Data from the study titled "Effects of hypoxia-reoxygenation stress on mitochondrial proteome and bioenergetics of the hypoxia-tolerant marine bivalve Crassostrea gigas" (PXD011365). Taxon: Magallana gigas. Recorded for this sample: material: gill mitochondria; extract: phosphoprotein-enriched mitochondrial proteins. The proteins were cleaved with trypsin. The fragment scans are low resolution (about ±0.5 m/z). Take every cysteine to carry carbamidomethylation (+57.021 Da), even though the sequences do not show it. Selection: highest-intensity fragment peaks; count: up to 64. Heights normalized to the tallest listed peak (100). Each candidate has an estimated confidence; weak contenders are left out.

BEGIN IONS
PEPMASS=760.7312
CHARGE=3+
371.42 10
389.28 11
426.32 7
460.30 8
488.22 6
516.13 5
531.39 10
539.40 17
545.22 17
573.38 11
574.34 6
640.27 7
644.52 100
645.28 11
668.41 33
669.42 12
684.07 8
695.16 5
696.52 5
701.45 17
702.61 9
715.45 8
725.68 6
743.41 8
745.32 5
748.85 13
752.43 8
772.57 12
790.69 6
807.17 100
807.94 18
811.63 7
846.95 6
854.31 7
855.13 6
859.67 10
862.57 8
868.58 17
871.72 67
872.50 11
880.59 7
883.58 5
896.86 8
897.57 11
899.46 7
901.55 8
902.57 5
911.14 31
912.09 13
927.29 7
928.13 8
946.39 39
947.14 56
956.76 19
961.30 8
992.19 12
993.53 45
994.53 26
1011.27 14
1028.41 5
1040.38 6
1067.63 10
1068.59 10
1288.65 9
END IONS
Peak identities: 389.28: y3 +ELK | 460.30: y4 +A | 573.38: y5 +I | 701.45: y6 +Q | 772.57: y7 +A | 901.55: y8 +E | 531.39: y9^2 +C | 644.52: y11^2 +PE | 807.17: y14^2 +PDI | 871.72: y15^2 +E | 928.13: y16^2 +I | 956.76: y17^2 +G | 992.19: y18^2 +A | 426.32: b5 | 539.40: b6 +I | 668.41: b7 +E | 880.59: b9 +PD | 993.53: b10 +I | 911.14: b17^2 | 946.39: b18^2 +A | 1011.27: b19^2 +E | 1067.63: b20^2 +L | 883.58: y8-H2O | 862.57: y15-H2O^2 or b9-H2O | 669.42: b7 M+1 | 702.61: y6 M+1 | 902.57: y8 M+1 | 994.53: b10 M+1
Peptide candidates:
1. AILAGIEPDIPECEAQIAELK (prob. 99%)
Calculated monoisotopic mass: 2279.1719 Da; Precursor mass error: -0.1 ppm; Cleavages seen: 16 of 20; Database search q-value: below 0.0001; Order not fixed by the main ion series: A1-L3, P8-D9, P11-E12